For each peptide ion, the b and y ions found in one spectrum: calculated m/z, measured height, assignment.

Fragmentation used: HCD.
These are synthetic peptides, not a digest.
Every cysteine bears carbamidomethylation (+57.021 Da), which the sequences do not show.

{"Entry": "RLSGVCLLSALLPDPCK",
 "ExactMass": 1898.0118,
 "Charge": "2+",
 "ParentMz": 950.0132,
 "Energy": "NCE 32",
 "peaks": [[147.113, 47, "y1"], [270.192, 9, "b2"], [307.143, 130, "y2"], [404.196, 999, "y3"], [450.260, 17, "b8 2+"], [493.776, 13, "b9 2+"], [513.314, 11, "b5"], [519.223, 33, "y4"], [529.295, 15, "b10 2+"], [585.837, 12, "b11 2+"], [616.276, 374, "y5"], [673.345, 16, "b6"], [729.360, 68, "y6"], [786.429, 30, "b7"], [815.421, 55, "y15 2+"], [842.444, 21, "y7"], [899.513, 33, "b8"], [913.481, 15, "y8"], [986.545, 18, "b9"], [1000.513, 21, "y9"], [1057.582, 77, "b10"], [1113.597, 7, "y10"], [1170.666, 142, "b11"], [1283.750, 368, "b12"], [1386.712, 6, "y12"], [1495.830, 365, "b14"]]}

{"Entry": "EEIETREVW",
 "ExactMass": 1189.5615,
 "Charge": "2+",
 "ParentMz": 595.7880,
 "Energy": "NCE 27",
 "peaks": [[205.097, 851, "y1"], [259.092, 495, "b2"], [304.166, 121, "y2"], [372.177, 55, "b3"], [410.203, 12, "y6 2+"], [444.209, 23, "b7 2+"], [466.745, 114, "y7 2+"], [493.743, 14, "b8 2+"], [501.219, 21, "b4"], [589.309, 161, "y4"], [690.357, 667, "y5"], [758.368, 30, "b6"], [819.400, 999, "y6"], [887.411, 183, "b7"], [932.484, 781, "y7"], [986.479, 502, "b8"], [1061.526, 35, "y8"]]}

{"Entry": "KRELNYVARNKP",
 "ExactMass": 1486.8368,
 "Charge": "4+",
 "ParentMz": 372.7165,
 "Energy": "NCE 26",
 "peaks": [[116.071, 999, "y1"], [207.627, 35, "b3 2+"], [244.166, 16, "y2"], [264.169, 38, "b4 2+"], [283.164, 42, "y7 3+"], [293.177, 178, "y5 2+"], [321.190, 46, "b5 2+"], [342.711, 355, "y6 2+"], [358.208, 56, "y3"], [377.552, 33, "b9 3+"], [402.722, 166, "b6 2+"], [414.246, 55, "b3"], [415.567, 53, "b10 3+"], [424.243, 532, "y7 2+"], [452.256, 90, "b7 2+"], [453.921, 292, "y11 3+"], [458.265, 316, "b11 3+"], [481.264, 267, "y8 2+"], [514.310, 24, "y4"], [527.330, 104, "b4"], [537.806, 23, "y9 2+"], [585.347, 188, "y5"], [602.328, 22, "y10 2+"], [622.847, 163, "b10 2+"], [641.373, 68, "b5"], [684.415, 81, "y6"], [804.436, 45, "b6"], [847.478, 31, "y7"]]}

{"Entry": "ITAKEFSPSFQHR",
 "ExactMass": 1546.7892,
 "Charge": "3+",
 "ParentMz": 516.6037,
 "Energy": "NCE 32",
 "peaks": [[156.593, 30, "y2 2+"], [175.119, 299, "y1"], [215.139, 244, "b2"], [294.156, 89, "y4 2+"], [312.178, 240, "y2"], [337.672, 37, "y5 2+"], [386.198, 683, "y6 2+"], [389.211, 30, "b7 2+"], [414.271, 25, "b4"], [429.714, 100, "y7 2+"], [437.737, 20, "b8 2+"], [440.236, 383, "y3"], [503.249, 29, "y8 2+"], [543.314, 70, "b5"], [567.770, 60, "y9 2+"], [587.305, 567, "y4"], [631.817, 288, "y10 2+"], [667.336, 278, "y11 2+"], [674.337, 747, "y5"], [687.346, 18, "b12 2+"], [690.382, 105, "b6"], [717.860, 419, "y12 2+"], [771.390, 999, "y6"], [777.414, 280, "b7"], [858.422, 337, "y7"], [961.499, 55, "b9"], [1005.490, 290, "y8"], [1134.533, 252, "y9"], [1262.628, 15, "y10"]]}

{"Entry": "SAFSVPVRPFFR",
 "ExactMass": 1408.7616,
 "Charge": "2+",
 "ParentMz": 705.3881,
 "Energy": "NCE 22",
 "peaks": [[175.119, 999, "y1"], [306.145, 251, "b3"], [393.177, 295, "b4"], [459.769, 428, "y7 2+"], [492.245, 300, "b5"], [566.309, 600, "y4"], [844.468, 570, "b8"], [918.531, 393, "y7"], [1235.657, 685, "b11"]]}

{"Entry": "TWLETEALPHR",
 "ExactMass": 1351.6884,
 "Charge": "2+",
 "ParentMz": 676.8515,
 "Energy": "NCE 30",
 "peaks": [[175.119, 148, "y1"], [288.134, 923, "b2"], [312.178, 21, "y2"], [401.218, 129, "b3"], [409.231, 611, "y3"], [412.225, 12, "y7 2+"], [522.315, 160, "y4"], [530.261, 63, "b4"], [533.288, 63, "y9 2+"], [593.352, 230, "y5"], [626.328, 16, "y10 2+"], [631.309, 11, "b5"], [722.394, 268, "y6"], [823.442, 552, "y7"], [831.388, 36, "b7"], [952.485, 719, "y8"], [1065.569, 999, "y9"]]}

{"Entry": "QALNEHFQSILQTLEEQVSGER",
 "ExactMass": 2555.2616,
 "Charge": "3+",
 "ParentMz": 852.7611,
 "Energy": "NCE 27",
 "peaks": [[175.119, 80, "y1"], [200.103, 41, "b2"], [304.162, 25, "y2"], [313.187, 46, "b3"], [361.183, 259, "y3"], [448.215, 532, "y4"], [484.733, 34, "b8 2+"], [523.759, 31, "y9 2+"], [528.249, 245, "b9 2+"], [547.283, 280, "y5"], [574.283, 51, "y10 2+"], [584.791, 153, "b10 2+"], [638.312, 49, "y11 2+"], [641.333, 166, "b11 2+"], [675.342, 324, "y6"], [693.331, 36, "b6"], [694.854, 26, "y12 2+"], [705.362, 133, "b12 2+"], [755.886, 200, "b13 2+"], [794.912, 54, "y14 2+"], [804.385, 536, "y7"], [812.428, 41, "b14 2+"], [840.400, 61, "b7"], [876.949, 34, "b15 2+"], [932.476, 42, "y16 2+"], [933.427, 999, "y8"], [941.471, 64, "b16 2+"], [968.458, 63, "b8"], [1005.500, 44, "b17 2+"], [1046.511, 453, "y9"], [1055.034, 29, "b18 2+"], [1055.490, 104, "b9"], [1122.548, 32, "y19 2+"], [1147.559, 510, "y10"], [1168.575, 184, "b10"], [1179.090, 28, "y20 2+"], [1214.609, 17, "y21 2+"], [1275.618, 233, "y11"], [1281.659, 177, "b11"], [1388.702, 110, "y12"], [1409.717, 48, "b12"], [1510.765, 12, "b13"], [1588.818, 11, "y14"], [1623.849, 13, "b14"], [1752.891, 13, "b15"]]}

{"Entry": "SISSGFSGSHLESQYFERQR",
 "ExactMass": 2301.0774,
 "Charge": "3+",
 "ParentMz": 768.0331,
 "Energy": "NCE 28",
 "peaks": [[175.119, 32, "y1"], [201.123, 288, "b2"], [288.155, 67, "b3"], [432.209, 14, "b5"], [621.797, 20, "y9 2+"], [678.339, 29, "y10 2+"], [723.331, 18, "b8"], [746.868, 61, "y11 2+"], [790.384, 38, "y12 2+"], [818.895, 138, "y13 2+"], [862.411, 282, "y14 2+"], [935.945, 124, "y15 2+"], [964.456, 236, "y16 2+"], [1007.972, 267, "y17 2+"], [1051.488, 999, "y18 2+"]]}

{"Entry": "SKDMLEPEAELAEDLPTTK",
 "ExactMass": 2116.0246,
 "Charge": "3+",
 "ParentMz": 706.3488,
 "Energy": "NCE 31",
 "peaks": [[147.113, 180, "y1"], [216.134, 52, "b2"], [248.160, 158, "y2"], [331.161, 65, "b3"], [349.208, 59, "y3"], [446.261, 993, "y4"], [462.202, 36, "b4"], [494.271, 41, "y9 2+"], [501.234, 125, "b9 2+"], [559.345, 386, "y5"], [565.755, 90, "b10 2+"], [575.286, 140, "b5"], [622.297, 70, "b11 2+"], [657.816, 66, "b12 2+"], [674.372, 461, "y6"], [704.328, 479, "b6"], [707.359, 671, "y13 2+"], [803.415, 743, "y7"], [874.452, 999, "y8"], [930.424, 152, "b8"], [987.536, 267, "y9"], [1001.461, 267, "b9"], [1116.578, 93, "y10"], [1130.503, 455, "b10"], [1187.615, 87, "y11"], [1243.588, 70, "b11"]]}

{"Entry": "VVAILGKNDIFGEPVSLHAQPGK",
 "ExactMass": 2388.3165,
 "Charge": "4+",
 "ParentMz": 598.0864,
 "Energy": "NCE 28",
 "peaks": [[147.113, 72, "y1"], [199.144, 527, "b2"], [204.134, 22, "y2"], [270.181, 276, "b3"], [301.187, 308, "y3"], [319.174, 29, "y6 2+"], [383.265, 134, "b4"], [419.233, 75, "y8 2+"], [429.246, 50, "y4"], [455.771, 99, "b9 2+"], [456.242, 82, "y13 3+"], [493.937, 30, "y14 3+"], [496.349, 63, "b5"], [500.283, 125, "y5"], [517.293, 994, "y10 2+"], [581.814, 64, "y11 2+"], [610.325, 427, "y12 2+"], [612.992, 41, "y17 3+"], [631.999, 284, "y18 3+"], [637.342, 120, "y6"], [669.693, 469, "y19 3+"], [683.859, 519, "y13 2+"], [707.388, 202, "y20 3+"], [731.067, 999, "y21 3+"], [750.426, 52, "y7"], [764.090, 63, "y22 3+"], [797.915, 49, "y15 2+"], [837.458, 165, "y8"], [854.936, 51, "y16 2+"], [910.536, 297, "b9"], [936.526, 47, "y9"], [947.495, 83, "y18 2+"], [1004.037, 52, "y19 2+"], [1023.620, 110, "b10"], [1033.579, 188, "y10"], [1219.643, 33, "y12"]]}

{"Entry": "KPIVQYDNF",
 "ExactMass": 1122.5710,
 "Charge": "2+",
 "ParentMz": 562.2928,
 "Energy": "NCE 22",
 "peaks": [[166.086, 773, "y1"], [226.155, 82, "b2"], [280.129, 427, "y2"], [283.687, 16, "b5 2+"], [339.239, 321, "b3"], [365.218, 7, "b6 2+"], [395.156, 119, "y3"], [422.732, 155, "b7 2+"], [438.307, 566, "b4"], [479.753, 494, "b8 2+"], [558.219, 245, "y4"], [566.366, 612, "b5"], [686.278, 233, "y5"], [729.429, 357, "b6"], [785.346, 95, "y6"], [844.456, 772, "b7"], [898.430, 21, "y7"], [958.499, 999, "b8"], [995.483, 18, "y8"]]}